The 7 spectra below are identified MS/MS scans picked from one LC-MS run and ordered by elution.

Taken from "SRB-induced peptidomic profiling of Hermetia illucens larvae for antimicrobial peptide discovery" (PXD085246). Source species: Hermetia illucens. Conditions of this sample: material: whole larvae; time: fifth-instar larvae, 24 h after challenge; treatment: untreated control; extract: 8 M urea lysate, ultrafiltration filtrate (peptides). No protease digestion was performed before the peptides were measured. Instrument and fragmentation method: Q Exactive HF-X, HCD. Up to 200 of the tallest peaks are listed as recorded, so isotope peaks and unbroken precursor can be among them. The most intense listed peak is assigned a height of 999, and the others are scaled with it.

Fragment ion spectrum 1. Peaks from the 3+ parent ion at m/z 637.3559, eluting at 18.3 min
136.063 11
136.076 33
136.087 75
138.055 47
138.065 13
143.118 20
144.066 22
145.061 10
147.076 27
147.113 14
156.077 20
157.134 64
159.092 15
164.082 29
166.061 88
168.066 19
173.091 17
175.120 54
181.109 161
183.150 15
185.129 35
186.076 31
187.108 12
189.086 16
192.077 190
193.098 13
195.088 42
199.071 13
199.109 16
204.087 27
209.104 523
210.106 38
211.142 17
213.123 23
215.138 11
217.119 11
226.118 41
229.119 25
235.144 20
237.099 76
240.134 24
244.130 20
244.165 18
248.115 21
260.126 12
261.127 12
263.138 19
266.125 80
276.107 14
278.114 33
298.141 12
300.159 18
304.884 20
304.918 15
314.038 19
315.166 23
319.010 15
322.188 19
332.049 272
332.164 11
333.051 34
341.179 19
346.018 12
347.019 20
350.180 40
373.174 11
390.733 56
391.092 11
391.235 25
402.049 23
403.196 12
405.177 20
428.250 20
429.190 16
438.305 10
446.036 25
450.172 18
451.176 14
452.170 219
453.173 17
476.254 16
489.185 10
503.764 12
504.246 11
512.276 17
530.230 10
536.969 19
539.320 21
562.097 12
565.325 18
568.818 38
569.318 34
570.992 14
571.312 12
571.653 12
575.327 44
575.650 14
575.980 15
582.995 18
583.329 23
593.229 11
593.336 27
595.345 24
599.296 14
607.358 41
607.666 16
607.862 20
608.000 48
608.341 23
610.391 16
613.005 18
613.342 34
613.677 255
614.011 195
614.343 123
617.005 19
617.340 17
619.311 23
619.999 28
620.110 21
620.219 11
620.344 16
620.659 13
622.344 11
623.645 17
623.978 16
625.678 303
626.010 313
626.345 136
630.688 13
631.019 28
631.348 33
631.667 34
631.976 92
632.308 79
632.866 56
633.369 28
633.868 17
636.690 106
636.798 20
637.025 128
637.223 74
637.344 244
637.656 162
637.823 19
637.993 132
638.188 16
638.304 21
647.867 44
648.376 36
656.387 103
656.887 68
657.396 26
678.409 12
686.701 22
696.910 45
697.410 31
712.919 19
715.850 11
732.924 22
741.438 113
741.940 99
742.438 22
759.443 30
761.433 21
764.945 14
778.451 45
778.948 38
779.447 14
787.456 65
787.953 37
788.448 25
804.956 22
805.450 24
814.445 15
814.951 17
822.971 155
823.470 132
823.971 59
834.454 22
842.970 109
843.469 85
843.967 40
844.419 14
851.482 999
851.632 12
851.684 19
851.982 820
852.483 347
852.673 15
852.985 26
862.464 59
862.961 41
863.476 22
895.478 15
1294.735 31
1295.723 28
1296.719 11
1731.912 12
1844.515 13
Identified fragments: 136.076 Y immonium; 147.076 y1; 159.092 W immonium; 181.109 a2; 183.150 int IP-28; 195.088 int HG; 209.104 b2; 210.106 b2 isotope; 211.142 int IP; 248.115 b3-18; 266.125 b3; 278.114 int GYG; 429.190 b4; 599.296 b6; 613.342 y5-18; 613.677 y15^3; 614.011 y15^3 isotope; 614.343 y15^3 2nd isotope; 647.867 y10-17^2; 656.387 y10^2; 656.887 y10^2 isotope; 732.924 y12-17^2; 741.438 y12^2; 741.940 y12^2 isotope; 742.438 y12^2 2nd isotope; 759.443 y6; 822.971 y13^2; 823.470 y13^2 isotope; 823.971 y13^2 2nd isotope; 842.970 y14-17^2; 843.469 y14-17^2 isotope; 843.967 y14-17^2 2nd isotope; 851.482 y14^2; 851.982 y14^2 isotope; 852.483 y14^2 2nd isotope; 852.985 y14^2 3rd isotope; 1294.735 y10-17
Proposed peptide: AHGYGIPIWRKKRAEQ, probability 0.90
Modified residues: none
Error: +1.2 ppm

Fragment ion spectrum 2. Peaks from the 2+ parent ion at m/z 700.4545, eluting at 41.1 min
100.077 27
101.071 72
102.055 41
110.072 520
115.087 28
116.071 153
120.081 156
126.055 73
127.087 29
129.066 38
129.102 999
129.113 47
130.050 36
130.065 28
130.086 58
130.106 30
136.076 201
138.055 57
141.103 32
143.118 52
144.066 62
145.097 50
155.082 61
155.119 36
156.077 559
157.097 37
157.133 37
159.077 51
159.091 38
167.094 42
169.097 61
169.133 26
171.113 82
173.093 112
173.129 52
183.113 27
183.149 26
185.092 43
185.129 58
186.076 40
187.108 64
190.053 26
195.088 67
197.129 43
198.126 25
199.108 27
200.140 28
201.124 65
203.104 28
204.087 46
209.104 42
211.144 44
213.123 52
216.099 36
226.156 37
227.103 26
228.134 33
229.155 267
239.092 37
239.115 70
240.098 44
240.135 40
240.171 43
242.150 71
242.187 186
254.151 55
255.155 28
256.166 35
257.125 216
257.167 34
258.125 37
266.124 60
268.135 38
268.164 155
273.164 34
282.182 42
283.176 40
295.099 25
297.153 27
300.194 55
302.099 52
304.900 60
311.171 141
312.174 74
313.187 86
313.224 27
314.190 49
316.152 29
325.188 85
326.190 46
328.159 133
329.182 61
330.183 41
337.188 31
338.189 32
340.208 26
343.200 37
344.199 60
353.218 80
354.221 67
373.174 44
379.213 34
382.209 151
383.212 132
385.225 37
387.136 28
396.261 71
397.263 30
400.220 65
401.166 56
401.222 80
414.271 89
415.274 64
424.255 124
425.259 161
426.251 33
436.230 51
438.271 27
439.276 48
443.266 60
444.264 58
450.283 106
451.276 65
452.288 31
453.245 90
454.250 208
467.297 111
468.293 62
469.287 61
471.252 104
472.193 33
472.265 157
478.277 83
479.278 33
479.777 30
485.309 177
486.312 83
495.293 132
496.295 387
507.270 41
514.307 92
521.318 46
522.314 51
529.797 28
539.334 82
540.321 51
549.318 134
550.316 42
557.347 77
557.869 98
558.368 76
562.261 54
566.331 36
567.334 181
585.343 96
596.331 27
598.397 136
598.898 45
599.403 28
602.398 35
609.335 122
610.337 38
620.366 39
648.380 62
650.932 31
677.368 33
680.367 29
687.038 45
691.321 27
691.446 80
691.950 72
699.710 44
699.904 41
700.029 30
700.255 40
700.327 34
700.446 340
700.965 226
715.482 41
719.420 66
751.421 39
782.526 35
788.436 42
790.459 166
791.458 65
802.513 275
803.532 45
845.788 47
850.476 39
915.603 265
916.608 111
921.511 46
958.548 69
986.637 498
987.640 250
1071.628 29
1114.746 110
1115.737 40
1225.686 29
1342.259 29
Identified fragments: 100.077 y1-18; 129.113 R immonium; 145.097 a2; 155.082 b2-18; 173.093 b2; 187.108 y2-18; 268.164 b3-18; 313.224 int LKA; 396.261 b4-18; 397.263 b4-18 isotope; 414.271 b4; 467.297 b5-18; 485.309 b5; 486.312 b5 isotope; 557.869 y10^2; 558.368 y10^2 isotope; 598.397 b6; 599.403 b6 isotope; 602.398 y5; 691.446 parent-18^2; 691.950 parent-18^2 isotope; 715.482 y6; 802.513 y7; 915.603 y8; 916.608 y8 isotope; 986.637 y9; 987.640 y9 isotope; 1114.746 y10
Proposed peptide: ATLKAISIRLKSV, probability 0.90
Modified residues: none
Error: +1.6 ppm

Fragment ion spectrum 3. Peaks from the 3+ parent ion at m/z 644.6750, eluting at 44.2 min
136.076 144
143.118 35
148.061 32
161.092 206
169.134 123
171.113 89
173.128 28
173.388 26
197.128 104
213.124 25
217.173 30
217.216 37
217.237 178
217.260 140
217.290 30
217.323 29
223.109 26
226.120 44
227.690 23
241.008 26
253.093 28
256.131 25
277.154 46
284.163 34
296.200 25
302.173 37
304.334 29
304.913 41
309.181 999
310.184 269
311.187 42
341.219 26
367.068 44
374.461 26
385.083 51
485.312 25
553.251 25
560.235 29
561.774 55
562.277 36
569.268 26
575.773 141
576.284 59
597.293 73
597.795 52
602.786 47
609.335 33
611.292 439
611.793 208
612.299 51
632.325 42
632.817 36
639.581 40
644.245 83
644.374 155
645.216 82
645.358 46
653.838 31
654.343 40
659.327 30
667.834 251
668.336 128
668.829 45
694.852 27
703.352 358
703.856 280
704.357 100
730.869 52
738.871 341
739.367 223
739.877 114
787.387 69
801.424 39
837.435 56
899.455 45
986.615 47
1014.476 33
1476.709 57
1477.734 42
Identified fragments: 136.076 Y immonium; 143.118 int VA-28; 161.092 y2; 169.134 int PV-28; 171.113 int VA; 197.128 int PV; 341.219 y4-18; 575.773 b11^2; 611.292 b12^2; 611.793 b12^2 isotope; 612.299 b12^2 2nd isotope; 659.327 b13-17^2; 667.834 b13^2; 668.336 b13^2 isotope; 703.352 b14^2; 703.856 b14^2 isotope; 704.357 b14^2 2nd isotope; 738.871 b15^2; 739.367 b15^2 isotope
Proposed peptide: AASYNAHAINHAIAAPVVAA, probability 0.90
Modified residues: none
Error: +0.9 ppm

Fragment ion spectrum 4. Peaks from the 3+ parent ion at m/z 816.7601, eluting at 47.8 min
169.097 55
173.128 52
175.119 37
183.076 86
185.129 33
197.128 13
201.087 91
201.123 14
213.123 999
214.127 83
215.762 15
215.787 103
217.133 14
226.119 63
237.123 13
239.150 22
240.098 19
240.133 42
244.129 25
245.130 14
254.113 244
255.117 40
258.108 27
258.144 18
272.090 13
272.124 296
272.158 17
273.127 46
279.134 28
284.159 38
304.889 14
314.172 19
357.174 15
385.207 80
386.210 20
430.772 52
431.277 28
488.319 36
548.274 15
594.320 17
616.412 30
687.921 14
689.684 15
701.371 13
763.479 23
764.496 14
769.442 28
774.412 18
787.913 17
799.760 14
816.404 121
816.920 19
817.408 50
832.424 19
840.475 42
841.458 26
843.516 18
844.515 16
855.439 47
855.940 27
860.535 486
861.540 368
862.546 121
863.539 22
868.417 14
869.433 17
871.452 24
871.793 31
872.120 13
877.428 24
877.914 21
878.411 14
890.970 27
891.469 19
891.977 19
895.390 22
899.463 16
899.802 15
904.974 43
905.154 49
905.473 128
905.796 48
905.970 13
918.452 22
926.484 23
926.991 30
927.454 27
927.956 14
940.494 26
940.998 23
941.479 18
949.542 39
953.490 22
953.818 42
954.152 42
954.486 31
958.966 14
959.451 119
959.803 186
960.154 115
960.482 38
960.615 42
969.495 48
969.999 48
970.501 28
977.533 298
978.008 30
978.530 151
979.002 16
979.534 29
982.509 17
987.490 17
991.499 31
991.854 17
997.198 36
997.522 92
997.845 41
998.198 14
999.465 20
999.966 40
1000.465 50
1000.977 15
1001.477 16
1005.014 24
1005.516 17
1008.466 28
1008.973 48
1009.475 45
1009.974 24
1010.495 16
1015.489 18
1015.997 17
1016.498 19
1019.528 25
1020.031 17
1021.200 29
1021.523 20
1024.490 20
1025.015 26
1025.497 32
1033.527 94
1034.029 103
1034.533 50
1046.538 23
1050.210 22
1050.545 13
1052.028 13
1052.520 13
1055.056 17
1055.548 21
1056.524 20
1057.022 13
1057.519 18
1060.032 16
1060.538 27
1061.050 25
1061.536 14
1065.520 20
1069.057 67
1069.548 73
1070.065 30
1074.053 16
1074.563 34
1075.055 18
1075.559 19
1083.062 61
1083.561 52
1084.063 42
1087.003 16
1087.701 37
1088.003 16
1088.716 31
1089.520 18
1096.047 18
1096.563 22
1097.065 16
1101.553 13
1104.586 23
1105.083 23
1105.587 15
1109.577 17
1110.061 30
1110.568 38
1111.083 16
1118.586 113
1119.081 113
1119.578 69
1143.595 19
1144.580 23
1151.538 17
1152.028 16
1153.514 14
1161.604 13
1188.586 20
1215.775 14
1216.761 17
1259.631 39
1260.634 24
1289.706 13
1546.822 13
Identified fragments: 185.129 b2; 213.123 y2; 214.127 y2 isotope; 284.159 y3; 314.172 b3; 701.371 b12-17^2; 769.442 b6; 840.475 b7; 855.439 b14^2; 855.940 b14^2 isotope; 904.974 b15^2; 949.542 a8; 969.495 b16^2; 969.999 b16^2 isotope; 970.501 b16^2 2nd isotope; 977.533 b8; 978.530 b8 isotope; 979.534 b8 2nd isotope; 1025.015 b17-17^2; 1033.527 b17^2; 1034.029 b17^2 isotope; 1034.533 b17^2 2nd isotope; 1074.053 b18-18^2; 1074.563 b18-17^2; 1083.062 b18^2; 1083.561 b18^2 isotope; 1084.063 b18^2 2nd isotope; 1109.577 b19-18^2; 1110.061 b19-17^2; 1110.568 b19-17^2 isotope; 1118.586 b19^2; 1119.081 b19^2 isotope; 1119.578 b19^2 2nd isotope; 1143.595 b10-18; 1144.580 b10-17; 1161.604 b10; 1289.706 b11; 1546.822 b13
Proposed peptide: AIEWIRAHPSKEQYVEQVAPP, probability 0.99
Modified residues: none
Error: -0.5 ppm

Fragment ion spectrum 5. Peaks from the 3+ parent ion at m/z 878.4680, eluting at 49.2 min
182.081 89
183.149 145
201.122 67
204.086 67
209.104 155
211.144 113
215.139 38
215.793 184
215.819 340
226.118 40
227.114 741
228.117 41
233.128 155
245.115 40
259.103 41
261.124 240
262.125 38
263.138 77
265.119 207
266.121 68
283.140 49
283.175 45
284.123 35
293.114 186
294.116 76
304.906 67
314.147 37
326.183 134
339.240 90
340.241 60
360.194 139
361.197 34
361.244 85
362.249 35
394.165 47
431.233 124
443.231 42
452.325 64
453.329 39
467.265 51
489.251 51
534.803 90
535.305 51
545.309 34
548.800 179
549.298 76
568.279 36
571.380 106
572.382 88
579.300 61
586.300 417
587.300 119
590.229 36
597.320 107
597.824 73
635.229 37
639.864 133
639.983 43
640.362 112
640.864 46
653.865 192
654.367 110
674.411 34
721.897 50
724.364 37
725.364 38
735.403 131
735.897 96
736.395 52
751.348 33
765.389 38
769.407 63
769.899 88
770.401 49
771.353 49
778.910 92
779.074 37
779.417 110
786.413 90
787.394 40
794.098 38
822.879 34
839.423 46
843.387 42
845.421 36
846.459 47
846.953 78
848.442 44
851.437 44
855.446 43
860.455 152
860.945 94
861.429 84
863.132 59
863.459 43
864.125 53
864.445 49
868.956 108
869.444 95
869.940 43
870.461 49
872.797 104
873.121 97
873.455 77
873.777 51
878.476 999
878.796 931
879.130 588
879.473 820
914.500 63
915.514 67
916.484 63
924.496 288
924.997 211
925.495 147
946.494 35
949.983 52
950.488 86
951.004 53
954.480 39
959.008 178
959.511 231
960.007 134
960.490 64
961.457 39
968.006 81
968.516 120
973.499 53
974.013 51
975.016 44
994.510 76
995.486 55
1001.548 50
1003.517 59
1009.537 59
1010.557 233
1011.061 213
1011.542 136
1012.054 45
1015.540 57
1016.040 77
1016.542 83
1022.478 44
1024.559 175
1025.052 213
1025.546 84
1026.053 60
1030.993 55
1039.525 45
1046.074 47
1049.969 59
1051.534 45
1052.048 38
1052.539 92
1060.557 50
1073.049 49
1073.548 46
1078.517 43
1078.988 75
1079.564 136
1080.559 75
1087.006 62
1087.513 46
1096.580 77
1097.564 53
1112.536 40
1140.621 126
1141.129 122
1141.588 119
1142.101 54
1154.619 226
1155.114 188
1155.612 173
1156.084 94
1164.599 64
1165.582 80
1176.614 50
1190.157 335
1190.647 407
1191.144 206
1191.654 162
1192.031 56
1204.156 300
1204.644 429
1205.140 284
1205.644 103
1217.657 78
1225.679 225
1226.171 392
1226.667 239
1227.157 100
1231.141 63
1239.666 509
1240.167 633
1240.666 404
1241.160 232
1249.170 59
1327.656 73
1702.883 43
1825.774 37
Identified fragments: 183.149 int PI-28; 201.122 int SI; 209.104 y2-18; 211.144 int PI; 227.114 y2; 228.117 y2 isotope; 233.128 int YP-28; 261.124 int YP; 262.125 int YP isotope; 263.138 int VY; 265.119 int YT; 266.121 int YT isotope; 326.183 y3; 360.194 int PYV; 361.197 int PYV isotope; 467.265 b8^2; 489.251 y4; 548.800 b9^2; 549.298 b9^2 isotope; 586.300 y5; 587.300 y5 isotope; 597.320 b10^2; 597.824 b10^2 isotope; 653.865 b11^2; 654.367 b11^2 isotope; 674.411 b5; 735.403 b12^2; 769.407 y13^2; 769.899 b13-18^2; 770.401 b13-18^2 isotope; 778.910 b13^2; 779.417 b13^2 isotope; 786.413 y7; 851.437 b14-18^2; 860.455 b14^2; 872.797 parent-17^3; 914.500 y8; 915.514 b8-18; 916.484 b8-17; 924.496 b15^2; 924.997 b15^2 isotope; 925.495 b15^2 2nd isotope; 959.008 b16-18^2; 959.511 b16-17^2; 960.007 b16-17^2 isotope; 968.006 b16^2; 968.516 b16^2 isotope; 1015.540 b17-18^2; 1016.040 b17-18^2 isotope; 1016.542 b17-18^2 2nd isotope; 1024.559 b17^2; 1025.052 b17^2 isotope; 1025.546 b17^2 2nd isotope; 1026.053 b17^2 3rd isotope; 1060.557 y9-17; 1079.564 b9-17; 1080.559 b9-17 isotope; 1096.580 b9; 1154.619 b19^2; 1155.114 b19^2 isotope; 1155.612 b19^2 2nd isotope; 1164.599 y10; 1176.614 b10-17; 1204.156 b20^2; 1231.141 b21-17^2; 1239.666 b21^2; 1240.167 b21^2 isotope; 1240.666 b21^2 2nd isotope; 1241.160 b21^2 3rd isotope; 1327.656 y11; 1702.883 b14-17
Proposed peptide: VRRVYTASYPIYSYKSIPYVAH, probability 0.99
Modified residues: none
Error: +0.8 ppm

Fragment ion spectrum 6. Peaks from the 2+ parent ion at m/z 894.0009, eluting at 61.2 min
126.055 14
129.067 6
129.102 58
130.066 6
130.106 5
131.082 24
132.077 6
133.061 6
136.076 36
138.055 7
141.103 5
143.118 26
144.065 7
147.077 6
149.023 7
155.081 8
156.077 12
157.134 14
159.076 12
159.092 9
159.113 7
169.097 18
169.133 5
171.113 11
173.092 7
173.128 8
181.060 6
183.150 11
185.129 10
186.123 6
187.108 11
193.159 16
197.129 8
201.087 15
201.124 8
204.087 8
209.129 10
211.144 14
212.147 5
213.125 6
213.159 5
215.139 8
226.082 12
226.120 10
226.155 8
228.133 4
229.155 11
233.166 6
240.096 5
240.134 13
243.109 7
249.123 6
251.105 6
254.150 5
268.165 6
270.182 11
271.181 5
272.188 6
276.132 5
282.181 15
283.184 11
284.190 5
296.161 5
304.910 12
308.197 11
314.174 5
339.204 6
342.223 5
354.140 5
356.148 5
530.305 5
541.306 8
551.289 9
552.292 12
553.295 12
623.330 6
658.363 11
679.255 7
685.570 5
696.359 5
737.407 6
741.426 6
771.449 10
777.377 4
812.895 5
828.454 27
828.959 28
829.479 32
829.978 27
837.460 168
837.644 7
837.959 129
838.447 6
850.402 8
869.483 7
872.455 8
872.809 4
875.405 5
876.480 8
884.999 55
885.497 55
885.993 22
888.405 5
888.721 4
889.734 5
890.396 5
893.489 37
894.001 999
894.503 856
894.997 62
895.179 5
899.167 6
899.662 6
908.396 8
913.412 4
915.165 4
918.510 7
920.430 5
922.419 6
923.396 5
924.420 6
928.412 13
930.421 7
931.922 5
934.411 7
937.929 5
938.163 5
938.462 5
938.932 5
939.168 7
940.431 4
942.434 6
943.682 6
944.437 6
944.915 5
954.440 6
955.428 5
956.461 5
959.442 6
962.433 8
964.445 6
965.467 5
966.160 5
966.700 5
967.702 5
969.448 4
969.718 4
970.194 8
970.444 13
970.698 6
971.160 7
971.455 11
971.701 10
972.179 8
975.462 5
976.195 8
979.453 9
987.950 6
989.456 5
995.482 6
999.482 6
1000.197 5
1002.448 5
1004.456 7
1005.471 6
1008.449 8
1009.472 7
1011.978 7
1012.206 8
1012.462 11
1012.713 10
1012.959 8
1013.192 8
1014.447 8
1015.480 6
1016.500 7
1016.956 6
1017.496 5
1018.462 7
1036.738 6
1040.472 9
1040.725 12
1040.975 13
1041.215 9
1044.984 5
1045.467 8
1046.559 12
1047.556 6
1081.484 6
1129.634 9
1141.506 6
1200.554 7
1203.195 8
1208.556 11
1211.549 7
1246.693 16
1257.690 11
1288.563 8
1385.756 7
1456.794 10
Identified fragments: 173.092 a2; 201.087 b2; 271.181 y2-17; 296.161 b3-18; 314.174 b3; 530.305 y5; 541.306 b5; 658.363 y6; 737.407 y13^2; 741.426 b7; 771.449 y7; 828.454 b15^2; 828.959 b15^2 isotope; 829.479 y15^2; 829.978 y15^2 isotope; 869.483 b8; 884.999 parent-18^2; 885.497 parent-18^2 isotope; 885.993 parent-18^2 2nd isotope; 894.001 parent^2; 894.503 parent^2 isotope; 894.997 parent^2 2nd isotope; 918.510 y8; 1046.559 y9; 1047.556 y9 isotope; 1129.634 b10; 1246.693 y11; 1257.690 b11; 1385.756 y12-17; 1456.794 y13-17
Proposed peptide: EAIARSLQFLQANGRL, probability 0.99
Modified residues: none
Error: +1.3 ppm

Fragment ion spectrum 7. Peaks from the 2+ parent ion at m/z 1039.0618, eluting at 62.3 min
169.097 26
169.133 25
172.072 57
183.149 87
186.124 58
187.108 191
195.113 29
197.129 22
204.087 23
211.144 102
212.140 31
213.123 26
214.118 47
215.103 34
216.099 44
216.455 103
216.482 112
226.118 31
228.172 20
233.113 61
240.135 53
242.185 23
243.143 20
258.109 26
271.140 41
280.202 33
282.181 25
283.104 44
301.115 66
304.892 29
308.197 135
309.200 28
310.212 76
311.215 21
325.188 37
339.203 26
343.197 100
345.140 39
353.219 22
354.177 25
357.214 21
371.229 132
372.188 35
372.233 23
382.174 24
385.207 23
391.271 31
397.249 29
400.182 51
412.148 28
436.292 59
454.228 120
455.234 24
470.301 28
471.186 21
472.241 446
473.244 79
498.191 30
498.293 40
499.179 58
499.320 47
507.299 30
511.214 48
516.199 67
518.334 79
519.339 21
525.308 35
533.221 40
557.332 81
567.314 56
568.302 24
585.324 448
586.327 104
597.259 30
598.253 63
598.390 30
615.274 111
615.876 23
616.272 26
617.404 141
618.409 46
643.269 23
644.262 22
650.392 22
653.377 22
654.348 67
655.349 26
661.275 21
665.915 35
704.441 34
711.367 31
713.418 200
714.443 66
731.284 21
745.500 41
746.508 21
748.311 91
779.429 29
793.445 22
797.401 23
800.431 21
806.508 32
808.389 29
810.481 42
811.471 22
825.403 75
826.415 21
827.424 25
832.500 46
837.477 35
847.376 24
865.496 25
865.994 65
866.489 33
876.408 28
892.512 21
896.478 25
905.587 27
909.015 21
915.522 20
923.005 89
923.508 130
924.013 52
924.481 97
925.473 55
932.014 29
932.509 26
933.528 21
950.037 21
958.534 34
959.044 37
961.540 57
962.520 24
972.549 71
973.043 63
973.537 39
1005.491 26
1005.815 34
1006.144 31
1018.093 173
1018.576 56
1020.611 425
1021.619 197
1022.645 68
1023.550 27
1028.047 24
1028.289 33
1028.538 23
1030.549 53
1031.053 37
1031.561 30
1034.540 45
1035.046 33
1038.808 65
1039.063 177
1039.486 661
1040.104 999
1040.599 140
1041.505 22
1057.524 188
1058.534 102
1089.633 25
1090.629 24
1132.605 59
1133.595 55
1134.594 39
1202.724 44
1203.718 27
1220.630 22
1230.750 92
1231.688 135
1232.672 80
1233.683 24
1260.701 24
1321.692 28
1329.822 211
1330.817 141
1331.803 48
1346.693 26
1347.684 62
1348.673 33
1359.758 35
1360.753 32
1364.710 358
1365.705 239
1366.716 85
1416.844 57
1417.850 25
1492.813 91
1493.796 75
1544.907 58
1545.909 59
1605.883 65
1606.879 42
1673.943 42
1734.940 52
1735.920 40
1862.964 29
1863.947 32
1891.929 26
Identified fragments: 172.072 int GN; 183.149 int PI-28; 186.124 int NV-28; 187.108 a2; 195.113 int PP; 211.144 int PI; 214.118 int NV; 215.103 b2; 216.099 int SQ; 228.172 int VK; 233.113 y2; 242.185 int IK; 258.109 int QE; 271.140 int GNV; 283.104 int EGN-18; 301.115 int EGN; 308.197 int PPI; 309.200 int PPI isotope; 310.212 int PIV; 311.215 int PIV isotope; 325.188 b3-18; 339.203 int VKE-18; 343.197 b3; 345.140 int SQE; 353.219 int KEI-18; 357.214 int VKE; 371.229 int KEI; 372.233 int KEI isotope; 400.182 int EGNV; 436.292 int IKPP; 454.228 b4-18; 455.234 b4-18 isotope; 470.301 int VKEI; 472.241 b4; 473.244 b4 isotope; 516.199 y5-17; 518.334 int PPIPI; 519.339 int PPIPI isotope; 533.221 y5; 557.332 a5; 567.314 b5-18; 568.302 b5-17; 585.324 b5; 586.327 b5 isotope; 615.876 b11^2; 617.404 int PPIPIV; 618.409 int PPIPIV isotope; 643.269 y6-18; 644.262 y6-17; 654.348 int PIVSQE; 655.349 int PIVSQE isotope; 661.275 y6; 713.418 b6; 731.284 y7-17; 748.311 y7; 793.445 b7-17; 810.481 b7; 837.477 b15^2; 847.376 y8; 865.994 b16^2; 866.489 b16^2 isotope; 923.005 b17^2; 923.508 y17-17^2; 924.013 y17-17^2 isotope; 932.014 y17^2; 932.509 y17^2 isotope; 972.549 b18^2; 973.043 b18^2 isotope; 973.537 b18^2 2nd isotope; 1020.611 b9; 1021.619 b9 isotope; 1030.549 parent-17^2; 1031.053 parent-17^2 isotope; 1031.561 parent-17^2 2nd isotope; 1039.063 parent^2; 1057.524 y10; 1058.534 y10 isotope; 1230.750 b11; 1329.822 b12; 1330.817 b12 isotope; 1346.693 y13-18; 1347.684 y13-17; 1364.710 y13; 1365.705 y13 isotope; 1366.716 y13 2nd isotope; 1416.844 b13; 1417.850 b13 isotope; 1492.813 y14; 1544.907 b14; 1545.909 b14 isotope; 1605.883 y15; 1606.879 y15 isotope; 1673.943 b15; 1734.940 y16
Proposed peptide: DVKEIKPPIPIVSQEGNVD, probability 0.99
Modified residues: none
Error: -0.6 ppm